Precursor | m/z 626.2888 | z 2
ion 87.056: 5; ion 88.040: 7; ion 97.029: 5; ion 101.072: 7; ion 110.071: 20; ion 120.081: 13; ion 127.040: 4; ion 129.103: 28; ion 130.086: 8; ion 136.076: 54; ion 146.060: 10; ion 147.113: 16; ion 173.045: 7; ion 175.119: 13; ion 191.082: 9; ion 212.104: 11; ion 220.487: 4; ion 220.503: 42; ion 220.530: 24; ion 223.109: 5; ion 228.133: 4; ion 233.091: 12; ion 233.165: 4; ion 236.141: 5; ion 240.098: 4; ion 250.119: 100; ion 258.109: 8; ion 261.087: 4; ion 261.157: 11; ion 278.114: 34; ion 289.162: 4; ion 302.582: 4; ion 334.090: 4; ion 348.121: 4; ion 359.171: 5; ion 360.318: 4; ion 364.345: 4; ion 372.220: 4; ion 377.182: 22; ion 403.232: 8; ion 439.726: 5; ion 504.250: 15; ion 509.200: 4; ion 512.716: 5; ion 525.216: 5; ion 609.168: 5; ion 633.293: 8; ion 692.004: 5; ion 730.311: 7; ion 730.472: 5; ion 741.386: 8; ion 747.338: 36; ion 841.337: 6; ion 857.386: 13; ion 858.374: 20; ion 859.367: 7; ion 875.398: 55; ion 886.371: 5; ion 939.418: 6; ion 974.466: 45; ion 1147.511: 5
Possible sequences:
- NYVQNENTNR (0.99)
Formula: C50H78N18O20
Precursor error: -0.7 ppm
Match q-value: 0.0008
Organism: Plasmodium falciparum
Order not shown by the fragments: N1-Y2, N7-T8
Assignments: a(1) 87.056; Imm-Q 101.072; Imm-Y 136.076; y(1) 175.119; int(VQ) 228.133; a(2) 250.119; b(2)-NH3 261.087; b(2) 278.114; y(2) 289.162; b(3)-H2O 359.171; b(3) 377.182; y(4) 504.250; y(5) 633.293; b(6)-H2O 730.311; y(6) 747.338; y(7)-H2O 857.386; y(7)-NH3 858.374; y(7) 875.398; y(8) 974.466

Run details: The specimen is from Plasmodium falciparum 3D7. Sample conditions: treatment: Myc-Trap immunoprecipitation; extract: anti-Myc immunoprecipitate eluate. Proteolysis: trypsin. Tandem mass spectra were obtained on Q Exactive HF by means of HCD fragmentation.